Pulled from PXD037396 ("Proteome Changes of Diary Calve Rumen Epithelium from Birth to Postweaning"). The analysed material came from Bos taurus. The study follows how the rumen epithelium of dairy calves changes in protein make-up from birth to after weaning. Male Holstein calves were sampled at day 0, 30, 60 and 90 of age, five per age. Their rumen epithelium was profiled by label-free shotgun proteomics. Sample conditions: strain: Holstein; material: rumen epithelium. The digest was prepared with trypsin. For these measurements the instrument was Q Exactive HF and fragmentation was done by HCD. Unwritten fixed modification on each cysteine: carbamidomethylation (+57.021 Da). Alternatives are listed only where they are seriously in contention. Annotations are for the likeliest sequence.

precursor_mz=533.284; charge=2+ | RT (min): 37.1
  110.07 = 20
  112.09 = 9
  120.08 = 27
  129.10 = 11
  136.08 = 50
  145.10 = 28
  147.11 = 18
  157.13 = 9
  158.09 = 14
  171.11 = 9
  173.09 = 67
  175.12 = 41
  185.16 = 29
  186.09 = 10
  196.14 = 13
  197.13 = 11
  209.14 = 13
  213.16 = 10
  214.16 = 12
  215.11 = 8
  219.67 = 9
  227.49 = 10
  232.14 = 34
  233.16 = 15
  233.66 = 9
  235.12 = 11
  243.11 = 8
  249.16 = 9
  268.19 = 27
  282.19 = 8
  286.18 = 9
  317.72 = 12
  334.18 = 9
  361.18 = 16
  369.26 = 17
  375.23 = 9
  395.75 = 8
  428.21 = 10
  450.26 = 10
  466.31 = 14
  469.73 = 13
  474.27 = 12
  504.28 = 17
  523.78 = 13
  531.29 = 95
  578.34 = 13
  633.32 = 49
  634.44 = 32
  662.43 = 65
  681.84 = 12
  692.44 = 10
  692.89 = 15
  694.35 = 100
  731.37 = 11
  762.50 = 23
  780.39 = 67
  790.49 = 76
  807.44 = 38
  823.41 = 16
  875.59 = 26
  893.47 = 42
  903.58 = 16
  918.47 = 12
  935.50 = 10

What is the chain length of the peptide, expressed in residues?
It contains 9 residues.

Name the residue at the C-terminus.
R, arginine.

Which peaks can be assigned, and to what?
y1 at 175.12, y3 at 375.23, y4 at 504.28, y5 at 633.32, y6 at 780.39, y7 at 893.47, b2 at 173.09, b3 at 286.18, y1-NH3 at 158.09, a2 at 145.10, imm R-NH3 at 112.09, imm F at 120.08

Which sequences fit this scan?
1) TALFEEISR - 99%
Probable co-eluting peptide: LVRPPVQIYGIEGR (3+), giving b2 at 213.16, y2 at 232.14, y3 at 361.18, b3 at 369.26, b4 at 466.31, y4 at 474.27, y5 at 531.29, b6 at 662.43, y6 at 694.35, b7 at 790.49, y7 at 807.44, b8 at 903.58